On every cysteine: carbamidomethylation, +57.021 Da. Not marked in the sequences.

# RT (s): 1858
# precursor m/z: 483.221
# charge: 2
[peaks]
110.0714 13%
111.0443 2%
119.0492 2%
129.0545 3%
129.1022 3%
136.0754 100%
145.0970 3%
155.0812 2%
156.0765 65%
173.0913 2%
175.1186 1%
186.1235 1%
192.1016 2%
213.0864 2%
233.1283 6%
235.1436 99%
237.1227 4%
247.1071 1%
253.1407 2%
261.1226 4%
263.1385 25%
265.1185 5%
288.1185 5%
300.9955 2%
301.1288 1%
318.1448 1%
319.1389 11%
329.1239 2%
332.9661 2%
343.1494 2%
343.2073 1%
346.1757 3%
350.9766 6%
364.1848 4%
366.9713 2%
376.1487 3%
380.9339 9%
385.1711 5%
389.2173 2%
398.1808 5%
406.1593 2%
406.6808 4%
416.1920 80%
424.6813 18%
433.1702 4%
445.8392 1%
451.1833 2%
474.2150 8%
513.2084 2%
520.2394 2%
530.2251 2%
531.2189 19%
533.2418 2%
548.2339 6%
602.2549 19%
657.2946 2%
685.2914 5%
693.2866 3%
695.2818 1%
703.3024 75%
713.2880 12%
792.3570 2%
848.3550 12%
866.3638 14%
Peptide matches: {"VYTADPYH": 0.99}
Mods: none | Chemical formula: C45H60N10O14 | Calculated mass: 964.4290 Da | Explained intensity: 88% | Source protein: RNA binding protein fox-1 homolog 2 (RBFOX2, O43251) | Protein's organism: Homo sapiens | Observed mass: 964.427 Da | Residues whose order the peaks leave open: none
Fragment ions:
- immonium H, 110.0714
- immonium Y, 136.0754
- internal TA-CO, 145.0970
- internal TA-H2O, 155.0812
- y1, 156.0765
- internal TA, 173.0913
- internal DP, 213.0864
- internal PY-CO, 233.1283
- a2, 235.1436
- internal YT-CO, 237.1227
- internal YT-H2O, 247.1071
- internal PY, 261.1226
- b2, 263.1385
- internal YT, 265.1185
- internal TAD, 288.1185
- y2-H2O, 301.1288
- y2, 319.1389
- y6-H2O++, 343.1494
- b3-H2O, 346.1757
- b3, 364.1848
- internal DPY, 376.1487
- internal TADP, 385.1711
- y3-H2O, 398.1808
- y3, 416.1920
- y7-H2O++, 424.6813
- internal YTAD, 451.1833
- precursor-H2O++, 474.2150
- y4-H2O, 513.2084
- y4, 531.2189
- y5, 602.2549
- y6-H2O, 685.2914
- y6, 703.3024
- b7-H2O, 792.3570
- y7-H2O, 848.3550
- y7, 866.3638

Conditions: Sampled organism(s): Homo sapiens. Which fragmentation method? HCD.